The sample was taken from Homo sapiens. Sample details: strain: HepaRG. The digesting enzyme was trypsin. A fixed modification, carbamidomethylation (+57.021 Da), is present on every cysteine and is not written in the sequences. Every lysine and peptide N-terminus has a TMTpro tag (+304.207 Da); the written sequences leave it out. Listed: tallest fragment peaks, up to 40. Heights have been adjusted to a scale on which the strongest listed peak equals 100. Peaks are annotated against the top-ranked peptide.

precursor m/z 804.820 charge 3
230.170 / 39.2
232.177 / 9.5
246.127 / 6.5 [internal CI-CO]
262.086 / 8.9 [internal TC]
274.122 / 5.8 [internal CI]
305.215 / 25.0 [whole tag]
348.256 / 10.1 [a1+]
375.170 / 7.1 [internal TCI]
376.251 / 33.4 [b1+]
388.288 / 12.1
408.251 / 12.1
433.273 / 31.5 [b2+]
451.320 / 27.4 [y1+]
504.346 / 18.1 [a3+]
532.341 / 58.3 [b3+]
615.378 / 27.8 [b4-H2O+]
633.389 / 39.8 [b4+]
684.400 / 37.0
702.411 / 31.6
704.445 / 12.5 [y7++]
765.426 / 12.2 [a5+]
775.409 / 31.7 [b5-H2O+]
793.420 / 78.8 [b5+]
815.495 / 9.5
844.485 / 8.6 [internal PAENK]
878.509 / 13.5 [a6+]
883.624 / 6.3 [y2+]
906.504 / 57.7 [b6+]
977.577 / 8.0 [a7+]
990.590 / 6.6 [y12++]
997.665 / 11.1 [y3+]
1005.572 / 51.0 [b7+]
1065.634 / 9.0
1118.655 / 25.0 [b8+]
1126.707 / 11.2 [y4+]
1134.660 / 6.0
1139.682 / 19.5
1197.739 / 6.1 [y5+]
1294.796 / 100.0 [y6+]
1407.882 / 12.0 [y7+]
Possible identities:
1. AGVTCIVLPAENKK	99%
Formula: C89[13C]21H189N21[15N]6O29S; Monoisotopic mass: 2411.4392 Da; Matched intensity: 80%; Bond coverage: 13 of 13; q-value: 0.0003; Organism: Homo sapiens; Stretches of unproven order: none